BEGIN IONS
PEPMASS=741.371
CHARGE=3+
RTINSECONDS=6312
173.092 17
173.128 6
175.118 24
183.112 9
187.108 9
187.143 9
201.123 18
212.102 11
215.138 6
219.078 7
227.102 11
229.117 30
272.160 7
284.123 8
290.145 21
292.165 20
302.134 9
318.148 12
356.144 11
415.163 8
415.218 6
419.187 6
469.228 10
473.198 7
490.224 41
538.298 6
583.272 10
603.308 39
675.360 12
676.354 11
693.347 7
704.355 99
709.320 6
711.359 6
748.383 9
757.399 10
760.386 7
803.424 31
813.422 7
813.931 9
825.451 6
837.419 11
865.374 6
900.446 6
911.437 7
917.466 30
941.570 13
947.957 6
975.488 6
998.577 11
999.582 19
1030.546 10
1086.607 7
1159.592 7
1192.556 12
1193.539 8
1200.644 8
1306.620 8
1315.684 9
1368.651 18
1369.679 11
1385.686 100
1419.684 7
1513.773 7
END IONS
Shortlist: {"LDVSMYKPEELNVTIAEDR": "near certain"}
Mods: none
Bond coverage: 15 of 18
Protein: CRYAB (MEDL_63267, A0A8S3VBZ7)
Location: 103-121
Protein's organism: Mytilus edulis
Residues the ladder does not order: L1-D2, M5-Y6, P8-E9
Fragment matches: [(175.12, "y1"), (187.11, "internal VS"), (187.14, "internal TI-28"), (201.12, "a2"), (215.14, "internal TI"), (219.08, "internal SM"), (227.10, "internal PE"), (229.12, "b2"), (284.12, "internal DVS-18"), (290.15, "y2"), (292.17, "internal YK"), (302.13, "internal DVS"), (318.15, "internal VSM"), (356.14, "internal PEE"), (415.22, "b4"), (419.19, "y3"), (469.23, "internal PEEL"), (473.20, "y4-17"), (490.22, "y4"), (583.27, "internal PEELN"), (603.31, "y5"), (693.35, "y12^2"), (704.36, "y6"), (709.32, "b6"), (748.38, "y13-18^2"), (757.40, "y13^2"), (803.42, "y7"), (837.42, "b7"), (900.45, "y8-17"), (917.47, "y8"), (947.96, "y16^2"), (1030.55, "y9"), (1159.59, "y10"), (1192.56, "b10"), (1368.65, "y12-17"), (1385.69, "y12"), (1419.68, "b12"), (1513.77, "y13")]

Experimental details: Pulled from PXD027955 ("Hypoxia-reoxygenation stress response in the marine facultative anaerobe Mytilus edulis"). Derived from Mytilus edulis. Peptides were produced with trypsin as the protease. Measurements were performed with Q Exactive as the instrument.